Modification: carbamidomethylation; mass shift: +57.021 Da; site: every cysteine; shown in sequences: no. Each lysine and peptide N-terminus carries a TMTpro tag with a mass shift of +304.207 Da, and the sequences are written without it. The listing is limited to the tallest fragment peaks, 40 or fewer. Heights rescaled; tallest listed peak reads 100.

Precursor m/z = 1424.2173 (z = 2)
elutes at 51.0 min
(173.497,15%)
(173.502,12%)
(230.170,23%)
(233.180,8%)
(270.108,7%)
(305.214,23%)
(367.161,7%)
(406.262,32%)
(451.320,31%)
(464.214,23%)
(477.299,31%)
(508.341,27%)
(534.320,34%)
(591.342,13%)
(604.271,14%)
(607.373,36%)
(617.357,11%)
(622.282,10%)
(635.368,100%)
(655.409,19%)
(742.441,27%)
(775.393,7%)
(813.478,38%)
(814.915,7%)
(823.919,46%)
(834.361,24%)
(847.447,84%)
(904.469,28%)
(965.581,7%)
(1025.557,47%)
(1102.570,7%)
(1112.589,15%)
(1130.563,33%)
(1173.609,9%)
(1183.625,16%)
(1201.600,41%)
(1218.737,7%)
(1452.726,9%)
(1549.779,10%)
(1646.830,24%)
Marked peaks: y1 (451.32), y2 (508.34), y3 (655.41), y4 (742.44), y5 (813.48), y7 (1025.56), y8 (1112.59), y9 (1183.63), y13(2+) (775.39), y14 (1646.83), y14(2+) (823.92), b1 (406.26), b2 (477.30), b3 (534.32), b4 (635.37), b6 (847.45), b7 (904.47), b9 (1130.56), b10 (1201.60), b13 (1452.73), b14 (1549.78), y14-H2O(2+) (814.92), b4-H2O (617.36), a4 (607.37), a9 (1102.57), a10 (1173.61), internal PDG (270.11), internal PDGP (367.16), internal PPGPD (464.21), cleaved tag (305.21)
Ranking:
  TAGTPDGPEAPPGPDASPDASFGK (confident)
Modified residues: only the fixed ones
Elemental formula: C112[13C]14H193N27[15N]4O43
Theoretical neutral mass: 2846.4220 Da
Error: -0.7 ppm
Share of listed intensity explained: 86%
Organism: Rattus norvegicus
Neutral mass: 2846.420 Da
Order not fixed by the main ion series: P5-D6, P8-E9, P12-G13, P18-D19

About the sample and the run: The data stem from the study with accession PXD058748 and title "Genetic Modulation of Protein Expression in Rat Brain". Sampled organism(s): Rattus norvegicus. Sample details: material: whole brain. Proteins were digested with trypsin. Run on Orbitrap Fusion, fragmented with HCD.